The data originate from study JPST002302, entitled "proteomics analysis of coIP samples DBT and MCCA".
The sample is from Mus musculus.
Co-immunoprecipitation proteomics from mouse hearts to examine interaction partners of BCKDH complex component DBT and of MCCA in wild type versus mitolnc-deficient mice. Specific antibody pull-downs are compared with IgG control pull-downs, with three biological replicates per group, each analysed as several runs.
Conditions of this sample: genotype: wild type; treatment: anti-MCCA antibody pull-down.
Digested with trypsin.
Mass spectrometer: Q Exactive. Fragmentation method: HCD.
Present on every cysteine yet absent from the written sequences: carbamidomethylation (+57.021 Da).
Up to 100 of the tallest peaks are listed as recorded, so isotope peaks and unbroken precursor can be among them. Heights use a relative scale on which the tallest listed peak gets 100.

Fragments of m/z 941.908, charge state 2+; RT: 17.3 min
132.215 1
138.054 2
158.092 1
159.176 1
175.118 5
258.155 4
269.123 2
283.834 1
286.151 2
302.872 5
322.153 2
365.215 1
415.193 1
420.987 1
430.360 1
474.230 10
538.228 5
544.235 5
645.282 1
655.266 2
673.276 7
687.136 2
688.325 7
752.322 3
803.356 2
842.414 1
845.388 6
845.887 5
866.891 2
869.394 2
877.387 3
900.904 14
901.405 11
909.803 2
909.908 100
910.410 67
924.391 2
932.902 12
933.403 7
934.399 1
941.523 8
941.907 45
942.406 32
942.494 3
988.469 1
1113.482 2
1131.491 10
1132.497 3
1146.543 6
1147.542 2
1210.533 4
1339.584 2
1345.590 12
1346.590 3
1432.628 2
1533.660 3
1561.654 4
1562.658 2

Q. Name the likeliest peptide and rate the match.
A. EREEEPVFDVDSEM(+15.99)R
Assignment confidence: high, 99%

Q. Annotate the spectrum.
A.
  158.092 y1-17
  175.118 y1
  258.155 a2
  269.123 b2-17
  286.151 b2
  322.153 y2
  415.193 b3
  474.230 y4-64
  538.228 y4
  544.235 b4
  645.282 a5
  655.266 b5-18
  673.276 b5
  688.325 y6-64
  752.322 y6
  803.356 y7-64
  845.388 y14-64^2
  845.887 y14-64^2 M+1
  869.394 b7
  877.387 y14^2
  909.908 precursor-64^2
  910.410 precursor-64^2 M+1
  932.902 precursor-18^2
  933.403 precursor-18^2 M+1
  941.907 precursor^2
  942.406 precursor^2 M+1
  1113.482 y9
  1131.491 b9
  1132.497 b9 M+1
  1146.543 y10-64
  1147.542 y10-64 M+1
  1210.533 y10
  1339.584 y11
  1345.590 b11
  1346.590 b11 M+1
  1432.628 b12
  1533.660 a13
  1561.654 b13
  1562.658 b13 M+1